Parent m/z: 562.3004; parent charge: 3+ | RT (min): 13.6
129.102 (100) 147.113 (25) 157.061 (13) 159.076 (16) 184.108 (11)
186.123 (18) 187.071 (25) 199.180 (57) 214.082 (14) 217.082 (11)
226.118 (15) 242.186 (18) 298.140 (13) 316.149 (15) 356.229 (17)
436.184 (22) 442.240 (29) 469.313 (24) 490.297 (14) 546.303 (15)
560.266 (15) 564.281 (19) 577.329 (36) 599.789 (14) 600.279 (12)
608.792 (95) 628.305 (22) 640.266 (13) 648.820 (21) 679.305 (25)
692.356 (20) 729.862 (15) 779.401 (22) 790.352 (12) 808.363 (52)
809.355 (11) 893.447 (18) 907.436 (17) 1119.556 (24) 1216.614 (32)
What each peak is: y1-H2O 129.102 | y1 147.113 | a2 199.180 | internal LKN 356.229 | b4 469.313 | y5 490.297 | y11^2 560.266 | y6 577.329 | y12-H2O^2 599.789 | y12-NH3^2 600.279 | y12^2 608.792 | y7 692.356 | y14^2 729.862
What it could be:
  ILKNPPENSDSGTGKK 99%
PTMs: none
Formula: C71H121N21O26
Matched intensity: 46%
Bond coverage: 7 of 15
Protein: Eukaryotic translation initiation factor 5 (EIF5, P55010)
Position in protein: 141-156
Species: Homo sapiens
Residues the ladder does not order: K3-N4, P6-S9, G12-K15

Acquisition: Sample from Homo sapiens. Recorded for this sample: clinical group: histologically normal; time: fetal; material: gut; extract: basic reversed-phase peptide fractionation; method: basic reversed-phase fractionation, LTQ Orbitrap Elite; fraction: 14. Ions fragmented via HCD.